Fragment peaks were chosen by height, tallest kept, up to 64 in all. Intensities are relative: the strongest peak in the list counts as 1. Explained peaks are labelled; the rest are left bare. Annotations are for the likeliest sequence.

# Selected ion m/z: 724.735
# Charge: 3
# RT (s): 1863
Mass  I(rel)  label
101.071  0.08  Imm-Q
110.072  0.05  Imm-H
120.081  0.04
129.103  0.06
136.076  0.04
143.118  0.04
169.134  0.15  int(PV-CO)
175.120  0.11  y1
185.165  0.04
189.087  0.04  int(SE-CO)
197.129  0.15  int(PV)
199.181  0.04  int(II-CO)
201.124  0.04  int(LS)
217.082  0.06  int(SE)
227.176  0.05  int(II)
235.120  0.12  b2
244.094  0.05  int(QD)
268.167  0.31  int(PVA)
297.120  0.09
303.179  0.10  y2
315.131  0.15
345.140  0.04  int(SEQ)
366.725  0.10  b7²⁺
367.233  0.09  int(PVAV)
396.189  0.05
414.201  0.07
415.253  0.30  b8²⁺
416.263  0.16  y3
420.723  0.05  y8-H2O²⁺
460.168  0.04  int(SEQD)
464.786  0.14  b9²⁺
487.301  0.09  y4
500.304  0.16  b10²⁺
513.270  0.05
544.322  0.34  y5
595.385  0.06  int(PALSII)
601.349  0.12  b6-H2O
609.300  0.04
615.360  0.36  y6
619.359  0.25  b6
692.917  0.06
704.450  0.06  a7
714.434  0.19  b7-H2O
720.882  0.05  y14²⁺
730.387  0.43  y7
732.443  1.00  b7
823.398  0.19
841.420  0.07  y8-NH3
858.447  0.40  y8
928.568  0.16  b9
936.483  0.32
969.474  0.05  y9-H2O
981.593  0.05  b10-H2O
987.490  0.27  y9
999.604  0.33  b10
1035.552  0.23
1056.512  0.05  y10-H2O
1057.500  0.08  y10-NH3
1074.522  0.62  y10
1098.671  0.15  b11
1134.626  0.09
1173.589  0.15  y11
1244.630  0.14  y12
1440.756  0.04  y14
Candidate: HPALSIIPVAVSEQDAGALQR [0.99]
Mods: none | Chemical formula: C95H158N28O30 | Monoisotopic mass: 2171.1699 Da | Intensity explained: 83% | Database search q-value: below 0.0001 | Organism: Nitratidesulfovibrio vulgaris
Likely also present: EGQVVIVDEFTGR (2+, m/z 724.88): b3 315.131, b4 414.201, b5 513.270, y5 609.300, y7 823.398, y8 936.483, y9 1035.552, y10 1134.626

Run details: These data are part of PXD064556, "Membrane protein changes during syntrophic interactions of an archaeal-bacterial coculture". The study's record names Nitratidesulfovibrio vulgaris str. Hildenborough and Methanococcus maripaludis S2. The sample: material: whole cells; medium: CCMA medium, anaerobic, 37 °C; time: stationary phase. The protease here was trypsin. The measurements used Orbitrap Exploris 480 as the mass spectrometer and HCD for fragmentation.